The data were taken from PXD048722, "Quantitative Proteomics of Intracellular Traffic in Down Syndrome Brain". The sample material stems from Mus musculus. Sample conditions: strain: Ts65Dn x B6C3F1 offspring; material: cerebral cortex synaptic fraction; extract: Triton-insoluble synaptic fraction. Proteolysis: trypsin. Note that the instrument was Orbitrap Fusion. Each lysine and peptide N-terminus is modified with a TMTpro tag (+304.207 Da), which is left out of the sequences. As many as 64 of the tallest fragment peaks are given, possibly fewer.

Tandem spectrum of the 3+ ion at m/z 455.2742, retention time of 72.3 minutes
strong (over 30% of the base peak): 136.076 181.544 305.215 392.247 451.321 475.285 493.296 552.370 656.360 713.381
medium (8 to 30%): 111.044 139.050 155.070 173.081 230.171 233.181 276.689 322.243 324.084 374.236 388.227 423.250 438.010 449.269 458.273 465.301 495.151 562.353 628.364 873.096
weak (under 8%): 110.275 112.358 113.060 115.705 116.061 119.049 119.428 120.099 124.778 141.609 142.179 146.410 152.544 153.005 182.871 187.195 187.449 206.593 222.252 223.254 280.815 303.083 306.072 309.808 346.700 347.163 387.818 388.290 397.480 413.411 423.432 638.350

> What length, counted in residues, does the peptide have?
It contains 7 residues.

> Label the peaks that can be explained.
ion	m/z
y1 +K	451.321
y2 +T	552.370
y2^2	276.689
b1 +S	392.247
b2 +T	493.296
b3 +Y	656.360
b4 +G	713.381
b2-18	475.285
b3-18	638.350
a2	465.301
a3	628.364
parent-18^3	449.269
imm Y	136.076
tag ion	305.215

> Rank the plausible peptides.
STYGVTK
Probability: 0.98

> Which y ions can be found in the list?
y1 and y2.

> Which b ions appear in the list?
b1, b2, b3 and b4.